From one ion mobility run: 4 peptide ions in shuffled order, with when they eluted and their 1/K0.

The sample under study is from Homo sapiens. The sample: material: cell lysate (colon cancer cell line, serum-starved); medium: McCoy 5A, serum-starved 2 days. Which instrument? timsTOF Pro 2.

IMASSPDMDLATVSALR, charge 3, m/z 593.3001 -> 1/K0 0.911, RT 38.7 min
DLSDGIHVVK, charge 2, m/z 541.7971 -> 1/K0 0.918, RT 21.1 min
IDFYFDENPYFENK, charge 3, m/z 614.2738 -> 1/K0 0.884, RT 43.4 min
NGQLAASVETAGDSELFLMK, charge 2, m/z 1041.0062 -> 1/K0 1.213, RT 47.2 min